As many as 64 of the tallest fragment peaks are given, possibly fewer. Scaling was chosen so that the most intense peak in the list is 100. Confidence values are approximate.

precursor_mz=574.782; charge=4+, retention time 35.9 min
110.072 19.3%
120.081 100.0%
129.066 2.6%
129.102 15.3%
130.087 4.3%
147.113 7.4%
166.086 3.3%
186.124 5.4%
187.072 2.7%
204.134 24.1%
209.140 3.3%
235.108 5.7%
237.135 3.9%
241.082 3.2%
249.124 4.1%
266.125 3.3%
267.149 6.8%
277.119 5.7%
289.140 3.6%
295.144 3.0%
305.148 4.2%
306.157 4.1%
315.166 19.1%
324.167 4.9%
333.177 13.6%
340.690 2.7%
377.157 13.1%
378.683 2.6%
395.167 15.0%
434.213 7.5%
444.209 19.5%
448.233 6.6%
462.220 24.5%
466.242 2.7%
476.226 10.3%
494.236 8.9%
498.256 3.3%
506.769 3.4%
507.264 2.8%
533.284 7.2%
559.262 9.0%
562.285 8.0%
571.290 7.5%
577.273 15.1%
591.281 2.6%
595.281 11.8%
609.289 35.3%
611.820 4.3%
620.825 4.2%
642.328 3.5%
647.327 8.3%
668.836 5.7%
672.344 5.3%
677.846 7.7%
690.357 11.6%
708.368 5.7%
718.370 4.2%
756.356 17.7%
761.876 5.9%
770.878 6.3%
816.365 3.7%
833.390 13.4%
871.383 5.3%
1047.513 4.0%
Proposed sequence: EQHVTIPAHQVNADFFEEGK
Estimated confidence: confident, 99%
Modified residues: none; Formula: C102H150N28O33; Calculated mass: 2295.0920 Da; Bonds covered: 15 of 19; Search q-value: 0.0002
Matched peaks:
immonium H: 110.072
immonium F: 120.081
y1-H2O+: 129.102
y1-NH3+: 130.087
y1+: 147.113
y2-H2O+: 186.124
internal AD: 187.072
y2+: 204.134
internal HV-CO: 209.140
internal HV: 237.135
b2-NH3+: 241.082
internal FE-CO: 249.124
internal QH: 266.125
internal FF-CO: 267.149
internal FE: 277.119
b5-H2O++: 289.140
internal FF: 295.144
y5++: 305.148
internal PAH: 306.157
y3-H2O+: 315.166
y3+: 333.177
b3-H2O+: 377.157
y6++: 378.683
b3+: 395.167
internal PAHQ: 434.213
y4-H2O+: 444.209
y4+: 462.220
a4+: 466.242
b4-H2O+: 476.226
b4+: 494.236
b9-H2O++: 498.256
b9++: 507.264
internal PAHQV: 533.284
b10-H2O++: 562.285
b10++: 571.290
b5-H2O+: 577.273
y5-H2O+: 591.281
b5+: 595.281
y5+: 609.289
b11-H2O++: 611.820
b11++: 620.825
internal PAHQVN: 647.327
b12-H2O++: 668.836
b12++: 677.846
b6-H2O+: 690.357
b6+: 708.368
y6+: 756.356
b14-H2O++: 761.876
b14++: 770.878
y7+: 871.383

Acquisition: enzyme=trypsin. The mass spectrometer used was Q Exactive, with HCD as the fragmentation method.